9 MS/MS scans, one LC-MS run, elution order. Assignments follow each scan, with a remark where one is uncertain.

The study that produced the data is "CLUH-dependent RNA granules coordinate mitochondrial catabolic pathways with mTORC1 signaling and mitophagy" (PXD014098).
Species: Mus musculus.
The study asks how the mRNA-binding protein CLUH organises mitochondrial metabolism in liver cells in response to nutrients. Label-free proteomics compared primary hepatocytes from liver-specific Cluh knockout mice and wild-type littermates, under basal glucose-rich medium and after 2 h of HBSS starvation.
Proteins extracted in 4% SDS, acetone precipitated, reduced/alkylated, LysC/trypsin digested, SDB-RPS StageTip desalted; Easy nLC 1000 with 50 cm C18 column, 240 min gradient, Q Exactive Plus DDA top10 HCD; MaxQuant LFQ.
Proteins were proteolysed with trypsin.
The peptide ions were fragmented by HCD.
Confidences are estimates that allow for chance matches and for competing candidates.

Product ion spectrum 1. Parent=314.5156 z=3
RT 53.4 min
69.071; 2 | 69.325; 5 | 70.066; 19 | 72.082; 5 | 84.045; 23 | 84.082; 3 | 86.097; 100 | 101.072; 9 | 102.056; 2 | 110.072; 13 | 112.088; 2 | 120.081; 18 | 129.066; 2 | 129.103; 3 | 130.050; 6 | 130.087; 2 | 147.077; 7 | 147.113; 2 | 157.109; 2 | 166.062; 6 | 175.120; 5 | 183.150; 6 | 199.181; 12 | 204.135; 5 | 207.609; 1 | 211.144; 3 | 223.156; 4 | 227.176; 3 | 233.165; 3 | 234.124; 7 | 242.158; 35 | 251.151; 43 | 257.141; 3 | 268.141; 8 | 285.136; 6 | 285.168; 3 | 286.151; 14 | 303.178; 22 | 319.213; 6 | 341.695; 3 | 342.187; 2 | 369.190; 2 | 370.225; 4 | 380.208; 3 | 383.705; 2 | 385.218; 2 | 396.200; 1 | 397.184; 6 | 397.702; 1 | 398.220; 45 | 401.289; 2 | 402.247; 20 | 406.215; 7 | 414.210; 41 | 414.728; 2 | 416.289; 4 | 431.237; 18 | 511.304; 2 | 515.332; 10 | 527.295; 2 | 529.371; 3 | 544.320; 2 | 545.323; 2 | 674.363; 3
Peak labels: 84.045 [imm Q-17]; 86.097 [imm L/I]; 101.072 [imm Q]; 110.072 [imm H]; 112.088 [imm R-17]; 120.081 [imm F]; 129.066 [y1-18]; 130.050 [y1-17]; 147.077 [y1]; 207.609 [y3-17^2+]; 223.156 [a2]; 251.151 [b2]; 257.141 [HF-28 internal]; 285.136 [HF internal]; 285.168 [y2-18]; 286.151 [y2-17]; 303.178 [y2]; 370.225 [a3]; 380.208 [b3-18]; 398.220 [b3]; 406.215 [y6-17^2+]; 414.210 [y3-17]; 414.728 [y6^2+]; 431.237 [y3]; 511.304 [b4]; 527.295 [y4-17]; 544.320 [y4]; 545.323 [FLQR internal]; 674.363 [y5-17]
Best hit: LHFLQRQ
Chance of being right: 98%
Chemical formula: C43H68N14O10
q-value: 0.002
Taxon: Mus musculus
Observed mass: 940.525 Da

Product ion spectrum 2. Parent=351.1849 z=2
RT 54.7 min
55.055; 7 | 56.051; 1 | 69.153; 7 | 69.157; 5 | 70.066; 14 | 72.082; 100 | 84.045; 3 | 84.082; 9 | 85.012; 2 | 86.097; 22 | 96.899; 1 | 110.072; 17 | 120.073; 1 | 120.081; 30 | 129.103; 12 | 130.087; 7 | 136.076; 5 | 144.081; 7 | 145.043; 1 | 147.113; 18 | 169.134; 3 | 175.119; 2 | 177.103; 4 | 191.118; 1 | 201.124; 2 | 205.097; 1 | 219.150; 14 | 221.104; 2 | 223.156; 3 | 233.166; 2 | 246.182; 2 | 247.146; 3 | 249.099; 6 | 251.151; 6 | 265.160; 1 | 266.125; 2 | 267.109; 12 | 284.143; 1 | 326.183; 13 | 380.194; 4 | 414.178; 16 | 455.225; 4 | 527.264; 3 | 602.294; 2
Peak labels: none
Best hit: unknown
Observed mass: 700.355 Da

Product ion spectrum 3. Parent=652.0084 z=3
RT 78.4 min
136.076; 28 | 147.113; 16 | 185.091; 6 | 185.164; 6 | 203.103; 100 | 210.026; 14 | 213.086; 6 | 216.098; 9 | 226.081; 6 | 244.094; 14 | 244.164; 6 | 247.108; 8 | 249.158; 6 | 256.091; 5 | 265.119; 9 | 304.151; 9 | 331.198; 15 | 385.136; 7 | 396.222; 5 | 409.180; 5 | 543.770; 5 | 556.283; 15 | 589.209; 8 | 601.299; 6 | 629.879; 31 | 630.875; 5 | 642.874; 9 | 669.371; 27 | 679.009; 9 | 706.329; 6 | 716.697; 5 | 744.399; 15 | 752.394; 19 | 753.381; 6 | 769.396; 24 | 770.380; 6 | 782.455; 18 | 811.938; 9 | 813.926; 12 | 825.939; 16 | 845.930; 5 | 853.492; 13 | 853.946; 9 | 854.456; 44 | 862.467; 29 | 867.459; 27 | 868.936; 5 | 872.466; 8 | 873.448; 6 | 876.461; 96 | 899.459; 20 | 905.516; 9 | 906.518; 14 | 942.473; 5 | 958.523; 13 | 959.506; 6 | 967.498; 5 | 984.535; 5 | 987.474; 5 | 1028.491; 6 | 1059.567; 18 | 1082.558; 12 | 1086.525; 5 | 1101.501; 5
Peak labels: none
Best hit: unknown
Observed mass: 1953.003 Da

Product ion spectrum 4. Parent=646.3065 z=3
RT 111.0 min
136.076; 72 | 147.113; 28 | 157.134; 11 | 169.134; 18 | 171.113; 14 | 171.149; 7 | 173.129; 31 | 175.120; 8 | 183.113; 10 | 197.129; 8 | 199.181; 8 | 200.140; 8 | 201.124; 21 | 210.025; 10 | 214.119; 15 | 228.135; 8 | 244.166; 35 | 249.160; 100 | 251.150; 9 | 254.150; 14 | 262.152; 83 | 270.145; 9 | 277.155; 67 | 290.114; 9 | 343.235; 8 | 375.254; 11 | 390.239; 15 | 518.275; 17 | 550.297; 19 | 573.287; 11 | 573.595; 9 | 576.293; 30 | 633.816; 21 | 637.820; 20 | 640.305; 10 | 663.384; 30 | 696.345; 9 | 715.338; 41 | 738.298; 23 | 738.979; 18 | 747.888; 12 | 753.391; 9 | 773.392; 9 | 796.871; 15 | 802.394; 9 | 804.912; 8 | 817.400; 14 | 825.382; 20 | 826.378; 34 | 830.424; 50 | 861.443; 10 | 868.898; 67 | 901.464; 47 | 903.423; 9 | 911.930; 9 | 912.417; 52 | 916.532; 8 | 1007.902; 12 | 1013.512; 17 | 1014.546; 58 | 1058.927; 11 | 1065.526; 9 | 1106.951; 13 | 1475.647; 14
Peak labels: 136.076 [imm Y]; 173.129 [a2]; 175.120 [y1]; 183.113 [b2-18]; 201.124 [b2]; 262.152 [y2]; 270.145 [b3-18]; 576.293 [y10^2+]; 633.816 [y11^2+]; 640.305 [precursor-18^3+]; 715.338 [y12^2+]; 796.871 [y13^2+]; 825.382 [y14^2+]; 868.898 [y15^2+]; 912.417 [y16^2+]
Best hit: LSSGYYDFSVRVEGDSR
Chance of being right: 99%
Chemical formula: C84H125N23O30
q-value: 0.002
Taxon: Mus musculus
Observed mass: 1935.898 Da

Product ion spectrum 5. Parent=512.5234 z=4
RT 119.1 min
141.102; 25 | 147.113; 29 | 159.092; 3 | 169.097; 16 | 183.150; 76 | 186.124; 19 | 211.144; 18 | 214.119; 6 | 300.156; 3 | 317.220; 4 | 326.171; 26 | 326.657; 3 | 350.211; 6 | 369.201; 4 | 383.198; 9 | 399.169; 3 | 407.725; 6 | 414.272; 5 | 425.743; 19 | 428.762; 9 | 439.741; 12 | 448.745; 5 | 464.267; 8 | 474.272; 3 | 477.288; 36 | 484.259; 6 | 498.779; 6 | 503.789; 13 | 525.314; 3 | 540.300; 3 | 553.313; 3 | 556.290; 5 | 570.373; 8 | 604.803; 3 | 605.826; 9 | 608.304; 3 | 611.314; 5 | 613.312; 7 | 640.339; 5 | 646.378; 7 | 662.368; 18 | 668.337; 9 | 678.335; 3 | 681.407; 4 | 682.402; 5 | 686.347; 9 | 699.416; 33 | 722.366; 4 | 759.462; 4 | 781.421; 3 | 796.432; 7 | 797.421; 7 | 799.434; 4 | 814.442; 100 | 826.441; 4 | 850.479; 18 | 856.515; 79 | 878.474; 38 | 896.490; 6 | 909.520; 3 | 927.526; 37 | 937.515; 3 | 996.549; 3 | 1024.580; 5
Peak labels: none
Best hit: unidentified
Observed mass: 2046.064 Da

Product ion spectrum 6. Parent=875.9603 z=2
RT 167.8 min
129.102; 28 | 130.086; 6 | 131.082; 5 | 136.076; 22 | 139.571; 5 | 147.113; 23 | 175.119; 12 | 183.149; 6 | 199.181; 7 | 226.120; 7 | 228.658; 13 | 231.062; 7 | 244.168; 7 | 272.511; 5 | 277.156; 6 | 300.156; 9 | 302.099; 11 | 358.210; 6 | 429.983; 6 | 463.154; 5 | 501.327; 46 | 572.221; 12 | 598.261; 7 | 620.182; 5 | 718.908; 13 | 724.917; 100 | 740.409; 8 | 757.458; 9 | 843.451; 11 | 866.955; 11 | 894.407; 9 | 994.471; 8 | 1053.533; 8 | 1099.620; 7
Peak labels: none
Best hit: not identified
Observed mass: 1749.906 Da

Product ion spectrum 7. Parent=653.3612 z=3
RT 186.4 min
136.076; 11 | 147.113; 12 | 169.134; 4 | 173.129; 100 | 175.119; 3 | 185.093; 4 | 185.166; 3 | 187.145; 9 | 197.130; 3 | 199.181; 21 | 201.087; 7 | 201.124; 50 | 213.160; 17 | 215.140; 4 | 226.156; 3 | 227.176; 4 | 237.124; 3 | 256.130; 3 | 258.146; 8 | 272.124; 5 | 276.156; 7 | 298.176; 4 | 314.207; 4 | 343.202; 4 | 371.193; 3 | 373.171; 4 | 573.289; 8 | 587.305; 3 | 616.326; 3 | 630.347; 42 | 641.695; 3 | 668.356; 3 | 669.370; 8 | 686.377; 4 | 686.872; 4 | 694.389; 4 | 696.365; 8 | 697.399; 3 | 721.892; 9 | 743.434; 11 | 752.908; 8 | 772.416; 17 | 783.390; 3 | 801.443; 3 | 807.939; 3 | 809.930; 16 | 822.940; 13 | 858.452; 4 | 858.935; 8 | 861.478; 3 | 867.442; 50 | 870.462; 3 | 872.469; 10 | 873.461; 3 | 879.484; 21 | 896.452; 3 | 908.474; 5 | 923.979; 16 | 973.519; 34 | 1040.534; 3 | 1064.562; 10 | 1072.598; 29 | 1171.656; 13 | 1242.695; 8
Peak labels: none
Best hit: unassigned
Observed mass: 1957.062 Da

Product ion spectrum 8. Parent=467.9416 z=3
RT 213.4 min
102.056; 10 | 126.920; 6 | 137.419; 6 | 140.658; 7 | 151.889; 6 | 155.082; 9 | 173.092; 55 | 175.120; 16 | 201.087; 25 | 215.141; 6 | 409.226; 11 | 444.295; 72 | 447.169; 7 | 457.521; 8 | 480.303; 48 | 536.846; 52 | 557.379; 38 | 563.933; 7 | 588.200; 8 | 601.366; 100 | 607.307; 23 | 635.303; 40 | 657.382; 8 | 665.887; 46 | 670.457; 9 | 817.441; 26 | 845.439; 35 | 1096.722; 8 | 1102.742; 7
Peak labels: none
Best hit: unidentified
Observed mass: 1400.803 Da

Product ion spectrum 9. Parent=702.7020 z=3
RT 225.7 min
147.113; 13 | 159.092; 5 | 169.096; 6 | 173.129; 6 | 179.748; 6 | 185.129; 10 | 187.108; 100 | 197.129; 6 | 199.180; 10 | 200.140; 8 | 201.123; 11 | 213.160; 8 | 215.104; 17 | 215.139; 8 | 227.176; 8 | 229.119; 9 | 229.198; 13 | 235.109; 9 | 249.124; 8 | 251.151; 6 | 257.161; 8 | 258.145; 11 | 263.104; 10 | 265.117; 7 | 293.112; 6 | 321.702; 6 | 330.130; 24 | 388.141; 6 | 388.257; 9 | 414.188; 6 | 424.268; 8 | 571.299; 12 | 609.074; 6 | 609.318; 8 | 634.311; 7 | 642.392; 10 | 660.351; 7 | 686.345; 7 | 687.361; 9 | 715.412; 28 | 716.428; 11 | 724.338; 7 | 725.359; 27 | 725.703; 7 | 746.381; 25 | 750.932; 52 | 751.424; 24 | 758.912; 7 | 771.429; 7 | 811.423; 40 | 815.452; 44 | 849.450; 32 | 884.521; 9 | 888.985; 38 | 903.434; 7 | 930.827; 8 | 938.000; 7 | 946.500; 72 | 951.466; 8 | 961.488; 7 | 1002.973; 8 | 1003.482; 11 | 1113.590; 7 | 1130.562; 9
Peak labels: none
Best hit: no reliable match
Observed mass: 2105.084 Da